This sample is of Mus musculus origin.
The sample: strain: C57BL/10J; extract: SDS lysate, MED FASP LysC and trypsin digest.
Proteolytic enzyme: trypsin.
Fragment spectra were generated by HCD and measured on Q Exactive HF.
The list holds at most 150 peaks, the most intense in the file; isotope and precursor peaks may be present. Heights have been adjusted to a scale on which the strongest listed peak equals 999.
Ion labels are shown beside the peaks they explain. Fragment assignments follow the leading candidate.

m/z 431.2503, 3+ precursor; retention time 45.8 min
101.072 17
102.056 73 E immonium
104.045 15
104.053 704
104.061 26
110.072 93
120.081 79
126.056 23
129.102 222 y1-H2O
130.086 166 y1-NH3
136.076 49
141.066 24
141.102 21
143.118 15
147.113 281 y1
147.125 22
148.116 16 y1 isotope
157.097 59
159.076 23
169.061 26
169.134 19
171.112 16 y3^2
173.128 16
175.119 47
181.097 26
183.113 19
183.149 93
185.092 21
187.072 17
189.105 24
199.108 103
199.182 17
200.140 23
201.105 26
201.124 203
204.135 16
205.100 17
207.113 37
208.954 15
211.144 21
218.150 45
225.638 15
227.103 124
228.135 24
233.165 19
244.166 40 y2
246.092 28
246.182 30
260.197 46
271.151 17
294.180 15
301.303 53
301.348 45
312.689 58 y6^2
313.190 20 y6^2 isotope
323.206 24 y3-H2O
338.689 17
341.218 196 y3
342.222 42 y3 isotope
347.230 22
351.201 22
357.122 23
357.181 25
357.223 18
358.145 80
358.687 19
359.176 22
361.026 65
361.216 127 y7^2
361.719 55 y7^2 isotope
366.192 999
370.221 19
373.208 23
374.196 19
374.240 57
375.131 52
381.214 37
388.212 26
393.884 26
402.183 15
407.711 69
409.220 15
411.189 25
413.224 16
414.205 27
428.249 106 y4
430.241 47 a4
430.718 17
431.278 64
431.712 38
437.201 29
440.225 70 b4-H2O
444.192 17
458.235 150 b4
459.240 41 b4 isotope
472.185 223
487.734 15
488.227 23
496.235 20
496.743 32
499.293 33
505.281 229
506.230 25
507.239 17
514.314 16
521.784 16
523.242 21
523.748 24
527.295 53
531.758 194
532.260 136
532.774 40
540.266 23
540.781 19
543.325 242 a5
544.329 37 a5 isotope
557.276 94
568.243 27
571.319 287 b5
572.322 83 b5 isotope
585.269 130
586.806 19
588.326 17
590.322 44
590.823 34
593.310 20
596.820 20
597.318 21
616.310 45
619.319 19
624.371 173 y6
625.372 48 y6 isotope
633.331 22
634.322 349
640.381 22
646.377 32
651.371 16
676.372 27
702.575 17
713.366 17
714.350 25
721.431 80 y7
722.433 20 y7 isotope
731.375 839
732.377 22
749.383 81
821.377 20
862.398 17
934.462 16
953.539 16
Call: REATLPPVSPPK
Posterior probability: 99%
Formula: C58H98N16O17 | Bonds covered: 7 of 11 | Protein's organism: Mus musculus